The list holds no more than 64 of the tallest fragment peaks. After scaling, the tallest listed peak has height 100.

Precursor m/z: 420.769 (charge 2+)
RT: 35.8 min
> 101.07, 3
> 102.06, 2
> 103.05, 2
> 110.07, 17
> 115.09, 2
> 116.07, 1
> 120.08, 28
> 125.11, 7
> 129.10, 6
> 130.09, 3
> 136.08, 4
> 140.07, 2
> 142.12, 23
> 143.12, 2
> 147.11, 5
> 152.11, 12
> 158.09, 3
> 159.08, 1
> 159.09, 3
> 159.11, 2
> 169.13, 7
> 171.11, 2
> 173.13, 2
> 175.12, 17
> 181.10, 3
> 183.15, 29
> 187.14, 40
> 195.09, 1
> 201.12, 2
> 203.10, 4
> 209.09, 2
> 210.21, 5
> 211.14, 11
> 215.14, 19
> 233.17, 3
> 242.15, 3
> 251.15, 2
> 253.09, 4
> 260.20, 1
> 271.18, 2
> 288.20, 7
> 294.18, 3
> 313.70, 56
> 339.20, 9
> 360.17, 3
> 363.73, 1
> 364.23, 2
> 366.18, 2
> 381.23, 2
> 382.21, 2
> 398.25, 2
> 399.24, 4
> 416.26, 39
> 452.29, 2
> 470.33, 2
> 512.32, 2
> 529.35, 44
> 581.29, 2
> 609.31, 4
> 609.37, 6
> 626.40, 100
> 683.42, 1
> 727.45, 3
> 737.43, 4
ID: LTPLQLR
P(correct): 0.99
Lower-ranked matches: none
Molecular formula: C38H69N11O10; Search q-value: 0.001; Residues the ladder does not order: none
Peaks accounted for:
* 101.07 = imm. Q
* 158.09 = y1-NH3
* 175.12 = y1
* 183.15 = int PL-CO
* 187.14 = a2
* 211.14 = int PL
* 215.14 = b2
* 242.15 = int LQ
* 271.18 = y2-NH3
* 288.20 = y2
* 294.18 = b3-H2O
* 313.70 = y5++
* 339.20 = int PLQ
* 364.23 = y6++
* 398.25 = y3-H2O
* 399.24 = y3-NH3
* 416.26 = y3
* 452.29 = int PLQL
* 512.32 = y4-NH3
* 529.35 = y4
* 609.37 = y5-NH3
* 626.40 = y5
* 727.45 = y6

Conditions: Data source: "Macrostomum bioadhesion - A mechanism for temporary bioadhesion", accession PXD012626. In terms of species, the sample is from Macrostomum lignano. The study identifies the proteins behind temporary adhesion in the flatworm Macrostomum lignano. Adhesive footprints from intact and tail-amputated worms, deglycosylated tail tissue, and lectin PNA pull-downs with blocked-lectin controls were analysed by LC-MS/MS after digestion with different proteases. Sample conditions: strain: DV1; material: tail tissue; extract: deglycosylated. The digesting enzyme was trypsin. Run on Q Exactive, fragmented with HCD.